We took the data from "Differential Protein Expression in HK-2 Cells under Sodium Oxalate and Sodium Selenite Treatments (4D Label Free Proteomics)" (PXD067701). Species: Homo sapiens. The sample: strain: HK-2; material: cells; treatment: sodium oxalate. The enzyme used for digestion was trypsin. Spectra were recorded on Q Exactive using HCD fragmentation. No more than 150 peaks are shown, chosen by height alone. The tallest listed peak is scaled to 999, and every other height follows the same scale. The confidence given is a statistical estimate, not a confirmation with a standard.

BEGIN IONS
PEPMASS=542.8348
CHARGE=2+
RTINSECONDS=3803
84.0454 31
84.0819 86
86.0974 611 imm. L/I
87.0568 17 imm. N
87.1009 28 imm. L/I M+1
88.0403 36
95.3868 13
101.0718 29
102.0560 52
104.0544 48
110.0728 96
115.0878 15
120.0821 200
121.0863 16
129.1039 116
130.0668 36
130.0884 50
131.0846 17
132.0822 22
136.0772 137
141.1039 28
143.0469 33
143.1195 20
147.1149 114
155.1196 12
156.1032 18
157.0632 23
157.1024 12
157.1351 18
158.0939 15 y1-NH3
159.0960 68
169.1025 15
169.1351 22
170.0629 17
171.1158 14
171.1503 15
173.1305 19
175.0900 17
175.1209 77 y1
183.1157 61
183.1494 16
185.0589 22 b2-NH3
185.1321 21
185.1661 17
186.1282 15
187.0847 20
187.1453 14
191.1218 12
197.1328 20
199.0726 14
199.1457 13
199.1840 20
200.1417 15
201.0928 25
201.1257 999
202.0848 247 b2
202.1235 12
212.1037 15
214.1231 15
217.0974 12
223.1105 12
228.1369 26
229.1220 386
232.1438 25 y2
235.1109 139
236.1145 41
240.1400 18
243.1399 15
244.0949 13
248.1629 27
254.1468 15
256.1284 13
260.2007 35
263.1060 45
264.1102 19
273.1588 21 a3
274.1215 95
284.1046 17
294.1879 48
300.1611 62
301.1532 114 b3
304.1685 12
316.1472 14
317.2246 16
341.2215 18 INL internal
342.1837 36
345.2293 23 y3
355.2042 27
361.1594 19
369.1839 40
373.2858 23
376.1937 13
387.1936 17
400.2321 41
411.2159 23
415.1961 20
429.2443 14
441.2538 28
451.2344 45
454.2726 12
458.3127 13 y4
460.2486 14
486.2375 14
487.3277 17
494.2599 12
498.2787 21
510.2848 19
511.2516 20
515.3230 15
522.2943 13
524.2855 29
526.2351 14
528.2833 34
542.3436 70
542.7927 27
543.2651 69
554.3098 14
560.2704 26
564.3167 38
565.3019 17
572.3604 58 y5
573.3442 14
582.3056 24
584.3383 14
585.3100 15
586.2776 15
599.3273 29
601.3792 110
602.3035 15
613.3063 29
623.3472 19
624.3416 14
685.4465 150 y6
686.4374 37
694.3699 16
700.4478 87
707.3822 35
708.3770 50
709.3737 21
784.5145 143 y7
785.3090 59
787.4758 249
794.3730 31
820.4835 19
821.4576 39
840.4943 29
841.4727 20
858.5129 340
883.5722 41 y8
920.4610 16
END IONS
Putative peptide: SNVVINLIGR
Estimated confidence: 99%
PTMs: none
Formula: C47H85N15O14
Precursor error: +13.8 ppm
Matched intensity: 21%
Bond coverage: 8 of 9
Protein: NADH dehydrogenase [ubiquinone] 1 alpha subcomplex subunit 9, mitochondrial (NDUFA9, Q16795)
Taxon: Homo sapiens
Measured neutral mass: 1083.655 Da
Termini: one end was not made by the enzyme
Order not shown by the fragments: S1-N2